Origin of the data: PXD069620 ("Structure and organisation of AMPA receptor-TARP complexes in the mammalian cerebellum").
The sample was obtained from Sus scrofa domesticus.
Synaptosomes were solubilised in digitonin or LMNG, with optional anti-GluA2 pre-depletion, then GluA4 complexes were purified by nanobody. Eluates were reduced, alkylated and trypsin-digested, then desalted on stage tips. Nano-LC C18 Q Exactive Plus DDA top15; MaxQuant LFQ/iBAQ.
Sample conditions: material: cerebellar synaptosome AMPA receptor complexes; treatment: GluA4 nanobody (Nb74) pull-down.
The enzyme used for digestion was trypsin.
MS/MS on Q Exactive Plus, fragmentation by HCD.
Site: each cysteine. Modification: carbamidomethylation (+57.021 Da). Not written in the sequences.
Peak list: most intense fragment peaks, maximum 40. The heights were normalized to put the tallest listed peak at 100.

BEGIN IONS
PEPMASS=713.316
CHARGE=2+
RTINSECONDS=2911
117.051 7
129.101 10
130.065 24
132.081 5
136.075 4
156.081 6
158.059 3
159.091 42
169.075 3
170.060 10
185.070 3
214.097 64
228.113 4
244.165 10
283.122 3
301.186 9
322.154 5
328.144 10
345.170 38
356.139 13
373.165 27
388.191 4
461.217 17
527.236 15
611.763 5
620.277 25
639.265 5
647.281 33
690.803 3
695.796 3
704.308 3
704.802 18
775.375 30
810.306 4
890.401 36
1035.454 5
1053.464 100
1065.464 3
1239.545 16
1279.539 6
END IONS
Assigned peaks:
m/z 1053.464: y9
m/z 159.091: W immonium
m/z 345.170: a2
m/z 890.401: y8
m/z 647.281: y6
m/z 775.375: y7
m/z 373.165: b2
m/z 620.277: y10 2+
m/z 704.802: p-NH3 2+
m/z 461.217: y4
m/z 1239.545: y10
m/z 527.236: y9 2+
m/z 129.101: y1-H2O
m/z 244.165: y2
m/z 301.186: y3
m/z 1035.454: y9-H2O
m/z 611.763: y10-NH3 2+
m/z 388.191: y7 2+
m/z 136.075: Y immonium
m/z 704.308: p-H2O 2+
Peptide candidates: {"WWYDKGECGPK": "99%"}
Modified residues: only the fixed ones
Molecular formula: C66H88N16O18S
Bonds covered: 8 of 10
Order not fixed by the main ion series: G6-E7, P10-K11